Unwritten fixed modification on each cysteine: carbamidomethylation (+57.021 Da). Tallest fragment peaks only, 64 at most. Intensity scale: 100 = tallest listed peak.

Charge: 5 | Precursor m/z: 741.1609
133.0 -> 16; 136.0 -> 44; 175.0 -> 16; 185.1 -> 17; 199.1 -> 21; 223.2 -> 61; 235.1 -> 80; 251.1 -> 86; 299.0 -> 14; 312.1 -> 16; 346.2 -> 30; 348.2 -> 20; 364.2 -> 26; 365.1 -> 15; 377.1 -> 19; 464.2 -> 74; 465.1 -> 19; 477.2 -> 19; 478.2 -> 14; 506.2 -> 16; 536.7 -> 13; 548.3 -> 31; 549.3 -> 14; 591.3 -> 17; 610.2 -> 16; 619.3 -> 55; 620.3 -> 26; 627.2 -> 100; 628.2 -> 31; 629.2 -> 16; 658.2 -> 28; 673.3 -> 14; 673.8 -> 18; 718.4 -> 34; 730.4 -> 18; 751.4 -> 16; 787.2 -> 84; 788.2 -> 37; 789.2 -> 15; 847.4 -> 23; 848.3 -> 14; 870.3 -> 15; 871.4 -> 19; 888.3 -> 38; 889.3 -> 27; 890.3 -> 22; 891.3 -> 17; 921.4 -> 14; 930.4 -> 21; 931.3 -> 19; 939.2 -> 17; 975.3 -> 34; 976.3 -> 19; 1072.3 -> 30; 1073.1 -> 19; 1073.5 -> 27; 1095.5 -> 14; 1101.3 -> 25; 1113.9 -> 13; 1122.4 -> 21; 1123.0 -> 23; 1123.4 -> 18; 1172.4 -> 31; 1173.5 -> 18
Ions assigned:
627.2 → y5
251.1 → b2
787.2 → y6
464.2 → y4
223.2 → a2
619.3 → b6
136.0 → Y immonium
888.3 → y7
788.2 → y6 iso1
718.4 → b7
975.3 → y8
628.2 → y5 iso1
548.3 → b5
346.2 → b3-H2O
1072.3 → y9
889.3 → y7 iso1
364.2 → b3
620.3 → b6 iso1
1123.0 → y20++
847.4 → b8
930.4 → b9-H2O
477.2 → b4
976.3 → y8 iso1
465.1 → y4 iso1
377.1 → y3
591.3 → a6
175.0 → y1
610.2 → y5-NH3
870.3 → b16++ or y7-H2O
673.3 → b12++
848.3 → b8 iso1
549.3 → b5 iso1
536.7 → y9++
Match: HLILAAVETYPHLPIAMHQDHGNAPSTCYSAMR
How sure: high
Calculated mass: 3700.7701 Da | Error: -0.5 ppm | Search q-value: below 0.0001 | Observed mass: 3700.768 Da | Order not shown by the fragments: H1-L2, T9-H12, P14-A24, A31-M32

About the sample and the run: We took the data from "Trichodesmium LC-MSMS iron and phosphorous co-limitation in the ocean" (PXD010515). The material is from Trichodesmium erythraeum IMS101. Sample conditions: strain: IMS101. Proteins were cut into peptides with trypsin. The data come from Orbitrap Fusion. Fragment tolerance: 0.5 m/z.